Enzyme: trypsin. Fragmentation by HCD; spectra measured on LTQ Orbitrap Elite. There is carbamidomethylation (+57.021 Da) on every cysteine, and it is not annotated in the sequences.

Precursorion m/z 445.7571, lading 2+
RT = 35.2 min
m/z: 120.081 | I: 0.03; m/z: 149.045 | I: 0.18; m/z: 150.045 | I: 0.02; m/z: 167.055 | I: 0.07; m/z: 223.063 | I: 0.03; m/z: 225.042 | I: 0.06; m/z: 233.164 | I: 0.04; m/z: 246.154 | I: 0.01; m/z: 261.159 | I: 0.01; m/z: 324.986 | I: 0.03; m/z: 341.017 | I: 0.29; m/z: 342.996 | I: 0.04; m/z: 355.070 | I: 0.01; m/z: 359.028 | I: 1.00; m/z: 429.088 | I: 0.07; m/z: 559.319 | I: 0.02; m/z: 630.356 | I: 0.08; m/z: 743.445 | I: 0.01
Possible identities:
1) FLALAEAR (90%)
Mods: none
Chemical formula: C41H67N11O11
Error: -2.8 ppm
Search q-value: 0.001
Order not shown by the fragments: L4-E6, A7-R8
Annotated peaks:
m/z: 120.081 | I: 0.03 <imm(F)>; m/z: 149.045 | I: 0.18 <?>; m/z: 150.045 | I: 0.02 <?>; m/z: 167.055 | I: 0.07 <?>; m/z: 223.063 | I: 0.03 <?>; m/z: 225.042 | I: 0.06 <?>; m/z: 233.164 | I: 0.04 <a2>; m/z: 246.154 | I: 0.01 <y2>; m/z: 261.159 | I: 0.01 <b2>; m/z: 324.986 | I: 0.03 <?>; m/z: 341.017 | I: 0.29 <?>; m/z: 342.996 | I: 0.04 <?>; m/z: 355.070 | I: 0.01 <?>; m/z: 359.028 | I: 1.00 <?>; m/z: 429.088 | I: 0.07 <?>; m/z: 559.319 | I: 0.02 <y5>; m/z: 630.356 | I: 0.08 <y6>; m/z: 743.445 | I: 0.01 <y7>